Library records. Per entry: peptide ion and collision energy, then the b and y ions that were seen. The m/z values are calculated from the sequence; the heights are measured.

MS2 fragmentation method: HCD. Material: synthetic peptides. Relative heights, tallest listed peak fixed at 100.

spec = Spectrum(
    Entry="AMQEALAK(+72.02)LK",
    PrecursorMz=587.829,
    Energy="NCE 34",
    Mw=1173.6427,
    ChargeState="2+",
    ms2=[(531.35,100,"y_4"),(844.51,98,"y_7"),(715.47,87,"y_6"),(644.43,58,"y_5"),(972.57,58,"y_8"),(460.31,51,"y_3"),(147.11,37,"y_1"),(260.20,36,"y_2"),(203.08,32,"b_2"),(331.14,23,"b_3"),(460.19,9,"b_4")]
)

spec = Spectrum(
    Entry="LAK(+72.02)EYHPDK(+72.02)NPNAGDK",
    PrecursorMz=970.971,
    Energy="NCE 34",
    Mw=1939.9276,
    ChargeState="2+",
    ms2=[(1127.53,100,"y_10"),(601.29,68,"y_6"),(1340.65,47,"b_10"),(814.41,46,"b_6"),(385.24,36,"b_3"),(319.16,30,"y_3"),(1264.59,27,"y_11"),(915.45,22,"y_8"),(514.29,22,"b_4"),(390.20,20,"y_4"),(715.34,15,"y_7"),(677.35,13,"b_5"),(878.91,12,"y_14++"),(147.11,12,"y_1"),(1427.66,11,"y_12"),(1030.48,10,"y_9"),(1026.49,10,"b_8"),(1226.61,9,"b_9"),(262.14,9,"y_2"),(1551.74,9,"b_12"),(504.24,8,"y_5"),(564.27,8,"y_10++"),(1556.70,7,"y_13"),(1622.78,7,"b_13"),(632.80,5,"y_11++"),(914.43,5,"y_15++"),(185.13,3,"b_2")]
)

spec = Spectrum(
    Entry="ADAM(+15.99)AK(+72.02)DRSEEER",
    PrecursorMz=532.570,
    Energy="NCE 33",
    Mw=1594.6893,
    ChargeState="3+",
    ms2=[(596.28,100,"y_9++"),(705.32,33,"y_11++"),(560.77,25,"y_8++"),(187.07,24,"b_2"),(403.19,20,"y_6++"),(669.80,19,"y_10++"),(175.12,18,"y_1"),(762.83,18,"y_12++"),(304.16,16,"y_2"),(258.11,15,"b_3"),(460.71,14,"y_7++"),(433.20,7,"y_3"),(405.14,5,"b_4")]
)

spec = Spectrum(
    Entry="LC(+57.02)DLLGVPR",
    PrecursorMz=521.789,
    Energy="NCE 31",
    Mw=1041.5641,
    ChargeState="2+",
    ms2=[(769.46,100,"y_7"),(428.26,89,"y_4"),(389.15,80,"b_3"),(175.12,60,"y_1"),(541.35,50,"y_5"),(274.12,49,"b_2"),(272.17,43,"y_2"),(654.43,38,"y_6"),(929.49,35,"y_8"),(502.23,17,"b_4"),(371.24,10,"y_3"),(465.25,7,"y_8++"),(271.18,6,"y_5++"),(615.32,3,"b_5"),(771.41,2,"b_7"),(327.72,1,"y_6++")]
)

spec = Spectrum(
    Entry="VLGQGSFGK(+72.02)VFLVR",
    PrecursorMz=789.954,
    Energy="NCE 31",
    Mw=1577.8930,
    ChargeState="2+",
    ms2=[(1181.67,100,"y_10"),(175.12,71,"y_1"),(213.16,58,"b_2"),(890.55,54,"y_7"),(1366.75,35,"y_12"),(1124.65,33,"y_9"),(534.34,31,"y_4"),(274.19,29,"y_2"),(1037.61,29,"y_8"),(633.41,21,"y_5"),(387.27,15,"y_3"),(833.52,12,"y_6"),(398.24,8,"b_4"),(270.18,7,"b_3"),(1045.57,5,"b_10"),(740.42,4,"y_13++"),(562.83,3,"y_9++"),(1192.64,2,"b_11")]
)

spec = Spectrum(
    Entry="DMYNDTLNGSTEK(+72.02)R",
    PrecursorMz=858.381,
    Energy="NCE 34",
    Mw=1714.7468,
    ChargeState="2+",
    ms2=[(863.42,100,"y_7"),(749.38,71,"y_6"),(175.12,64,"y_1"),(976.51,62,"y_8"),(1077.55,48,"y_9"),(1192.58,43,"y_10"),(375.24,43,"y_2"),(1306.62,38,"y_11"),(247.07,35,"b_2"),(692.36,24,"y_5"),(605.33,16,"y_4"),(1469.69,13,"y_12")]
)

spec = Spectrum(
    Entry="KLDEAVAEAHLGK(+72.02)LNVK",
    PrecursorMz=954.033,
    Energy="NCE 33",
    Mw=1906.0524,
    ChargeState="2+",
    ms2=[(1251.71,100,"y_11"),(730.45,46,"y_6"),(1350.77,43,"y_12"),(831.45,43,"b_15++"),(980.59,41,"y_8"),(1180.67,38,"y_10"),(1051.63,36,"y_9"),(843.53,30,"y_7"),(656.36,28,"b_6"),(357.21,27,"b_3"),(1064.54,26,"b_10"),(1421.81,25,"y_13"),(1177.62,24,"b_11"),(927.48,22,"b_9"),(557.29,21,"b_5"),(880.98,20,"b_16++"),(360.22,20,"y_3"),(147.11,19,"y_1"),(774.43,18,"b_14++"),(473.31,18,"y_4"),(1665.88,17,"y_15"),(717.88,16,"b_13++"),(833.44,15,"y_15++"),(1550.85,15,"y_14"),(889.99,15,"y_16++"),(1434.76,15,"b_13"),(856.44,13,"b_8"),(727.40,12,"b_7"),(246.18,10,"y_2"),(1547.84,7,"b_14"),(242.19,7,"b_2"),(673.42,5,"y_5")]
)

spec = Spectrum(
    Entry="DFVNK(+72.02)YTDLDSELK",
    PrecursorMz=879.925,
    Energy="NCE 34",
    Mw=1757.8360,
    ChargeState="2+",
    ms2=[(147.11,100,"y_1"),(1083.52,86,"y_9"),(263.10,80,"b_2"),(920.46,62,"y_8"),(260.20,38,"y_2"),(1397.68,35,"y_11"),(476.27,33,"y_4"),(704.38,32,"y_6"),(591.30,25,"y_5"),(819.41,18,"y_7"),(1283.64,16,"y_10"),(362.17,16,"b_3"),(476.21,16,"b_4"),(676.33,15,"b_5"),(1370.61,11,"b_11"),(748.88,10,"y_12++")]
)

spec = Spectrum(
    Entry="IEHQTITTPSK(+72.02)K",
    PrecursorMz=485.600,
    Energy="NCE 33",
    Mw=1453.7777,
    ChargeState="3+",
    ms2=[(531.31,100,"y_4"),(266.16,32,"y_4++"),(609.30,32,"b_5"),(434.26,30,"y_3"),(347.23,27,"y_2"),(474.27,21,"y_8++"),(733.41,20,"y_6"),(147.11,18,"y_1"),(632.36,16,"y_5"),(380.19,13,"b_3"),(508.25,13,"b_4"),(722.38,6,"b_6"),(305.15,4,"b_5++"),(243.13,4,"b_2"),(316.68,3,"y_5++"),(412.22,2,"b_7++"),(823.43,1,"b_7"),(361.70,1,"b_6++"),(254.63,1,"b_4++"),(947.54,1,"y_8")]
)

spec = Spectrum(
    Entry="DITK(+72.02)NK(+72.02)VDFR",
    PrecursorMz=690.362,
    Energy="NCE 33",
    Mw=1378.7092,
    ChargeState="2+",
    ms2=[(322.19,100,"y_2"),(850.44,96,"y_6"),(175.12,76,"y_1"),(1151.61,55,"y_8"),(229.12,46,"b_2"),(1050.56,37,"y_7"),(437.21,33,"y_3"),(736.40,29,"y_5"),(536.28,20,"y_4"),(330.17,18,"b_3"),(576.31,8,"y_8++"),(530.28,5,"b_4")]
)

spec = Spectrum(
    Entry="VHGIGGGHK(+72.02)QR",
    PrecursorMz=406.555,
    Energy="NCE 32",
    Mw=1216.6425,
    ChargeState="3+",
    ms2=[(491.26,100,"y_9++"),(237.13,92,"b_2"),(503.29,73,"y_3"),(320.68,57,"y_4++"),(811.42,38,"y_7"),(303.18,31,"y_2"),(377.70,28,"y_6++"),(175.12,24,"y_1"),(349.19,20,"y_5++"),(559.79,19,"y_10++"),(754.40,15,"y_6"),(578.30,14,"b_7"),(981.52,11,"y_9"),(462.75,11,"y_8++"),(294.16,8,"b_3"),(697.37,7,"y_5"),(458.24,7,"b_9++"),(640.35,7,"y_4"),(521.28,6,"b_6"),(119.07,2,"b_2++"),(358.19,1,"b_8++"),(522.27,1,"b_10++"),(252.15,1,"y_3++")]
)

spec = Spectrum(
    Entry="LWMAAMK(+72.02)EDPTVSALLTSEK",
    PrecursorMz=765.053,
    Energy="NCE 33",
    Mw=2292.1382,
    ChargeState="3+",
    ms2=[(848.47,100,"y_8"),(300.17,78,"b_2"),(1145.64,55,"y_11"),(947.54,41,"y_9"),(464.24,35,"y_4"),(577.32,32,"y_5"),(1033.48,28,"b_8"),(690.40,27,"y_6"),(761.44,26,"y_7"),(363.19,25,"y_3"),(1048.59,20,"y_10"),(431.21,19,"b_3"),(573.29,18,"b_5"),(704.33,17,"b_6"),(904.44,15,"b_7"),(1148.51,14,"b_9"),(1260.67,14,"y_12"),(147.11,12,"y_1"),(502.25,11,"b_4"),(452.72,9,"b_7++"),(1389.71,8,"y_13"),(573.32,8,"y_11++"),(997.49,6,"y_18++"),(517.25,6,"b_8++"),(276.16,3,"y_2")]
)

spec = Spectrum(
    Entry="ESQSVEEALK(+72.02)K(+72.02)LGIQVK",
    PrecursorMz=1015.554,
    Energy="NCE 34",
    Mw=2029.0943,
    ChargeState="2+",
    ms2=[(544.35,100,"y_5"),(657.43,59,"y_6"),(857.55,55,"y_7"),(1057.66,53,"y_8"),(1499.87,46,"y_12"),(374.24,41,"y_3"),(1170.75,40,"y_9"),(147.11,33,"y_1"),(1370.83,31,"y_11"),(487.32,26,"y_4"),(1241.78,24,"y_10"),(246.18,22,"y_2"),(345.14,15,"b_3"),(432.17,13,"b_4"),(217.08,12,"b_2")]
)

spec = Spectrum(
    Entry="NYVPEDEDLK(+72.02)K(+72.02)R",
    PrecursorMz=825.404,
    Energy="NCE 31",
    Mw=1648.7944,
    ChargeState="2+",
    ms2=[(1273.63,100,"y_9"),(278.11,53,"b_2"),(377.18,40,"b_3"),(637.32,27,"y_9++"),(932.50,13,"y_6"),(1047.53,11,"y_7"),(688.44,9,"y_4"),(175.12,7,"y_1"),(1176.57,7,"y_8"),(575.35,7,"y_3"),(1372.70,6,"y_10"),(803.46,4,"y_5"),(375.24,3,"y_2"),(686.85,2,"y_10++"),(638.29,1,"b_10++")]
)